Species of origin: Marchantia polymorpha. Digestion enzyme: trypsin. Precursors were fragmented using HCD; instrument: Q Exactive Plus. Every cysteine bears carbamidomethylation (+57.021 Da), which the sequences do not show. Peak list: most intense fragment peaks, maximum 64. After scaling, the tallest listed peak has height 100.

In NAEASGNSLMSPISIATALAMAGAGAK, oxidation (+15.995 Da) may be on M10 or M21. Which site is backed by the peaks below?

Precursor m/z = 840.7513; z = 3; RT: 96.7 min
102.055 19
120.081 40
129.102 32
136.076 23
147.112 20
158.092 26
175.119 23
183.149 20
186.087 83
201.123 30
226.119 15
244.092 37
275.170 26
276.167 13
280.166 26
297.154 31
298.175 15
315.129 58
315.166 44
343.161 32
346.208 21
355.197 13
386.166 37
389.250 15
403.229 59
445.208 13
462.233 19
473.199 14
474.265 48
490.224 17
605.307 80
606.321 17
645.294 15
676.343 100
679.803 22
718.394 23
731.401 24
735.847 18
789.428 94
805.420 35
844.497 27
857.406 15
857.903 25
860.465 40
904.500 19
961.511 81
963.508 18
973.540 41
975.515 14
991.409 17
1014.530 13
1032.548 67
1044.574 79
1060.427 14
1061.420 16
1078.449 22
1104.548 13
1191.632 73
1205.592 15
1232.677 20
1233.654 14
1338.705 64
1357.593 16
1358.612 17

Looking at y8 at 676.343, y9 at 789.428 and y11 at 961.511, the match is with M10, not with M21. Modified at M10: NAEASGNSLM(ox)SPISIATALAMAGAGAK.

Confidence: near certain
Ions assigned: 147.112 = y1 +K, 275.170 = y3 +GA, 346.208 = y4 +A, 403.229 = y5 +G, 474.265 = y6 +A, 605.307 = y7 +M, 676.343 = y8 +A, 789.428 = y9 +L, 860.465 = y10 +A, 961.511 = y11 +T, 1032.548 = y12 +A, 186.087 = b2 +NA, 315.129 = b3 +E, 386.166 = b4 +A, 473.199 = b5 +S, 991.409 = b10, 1078.449 = b11 +S, 129.102 = y1-H2O, 201.123 = y2-NH3, 1014.530 = y12-H2O, 1060.427 = b11-H2O, 1061.420 = b11-NH3, 1357.593 = b14-H2O, 158.092 = a2, 280.166 = int(SPI-H2O), 297.154 = int(NSL-H2O), 298.175 = int(SPI), 315.166 = int(NSL), 445.208 = int(LM(ox)SP), 102.055 = imm(E)